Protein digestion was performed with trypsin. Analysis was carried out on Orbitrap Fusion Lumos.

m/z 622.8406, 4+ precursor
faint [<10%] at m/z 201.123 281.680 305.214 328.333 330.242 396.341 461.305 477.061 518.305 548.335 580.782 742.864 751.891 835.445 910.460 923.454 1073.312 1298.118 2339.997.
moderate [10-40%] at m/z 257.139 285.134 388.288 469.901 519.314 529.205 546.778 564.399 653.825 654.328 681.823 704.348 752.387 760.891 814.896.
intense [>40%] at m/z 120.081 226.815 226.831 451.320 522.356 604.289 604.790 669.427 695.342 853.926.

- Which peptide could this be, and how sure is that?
  HFDEMK(tmtpro)DVTIADLFAK(tmtpro) (99%)

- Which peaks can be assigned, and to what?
  120.081  F immonium
201.123  int VT
257.139  a2
285.134  b2
305.214  intact tag
451.320  y1
469.901  b9³⁺
522.356  y2
529.205  b4
546.778  b6²⁺
548.335  int K(tmtpro)D
604.289  b7²⁺
604.790  b7²⁺ isotope
653.825  b8²⁺
654.328  b8²⁺ isotope
669.427  y3
695.342  b9-H2O²⁺
704.348  b9²⁺
751.891  b10-H2O²⁺
760.891  b10²⁺
853.926  b12²⁺
910.460  b13²⁺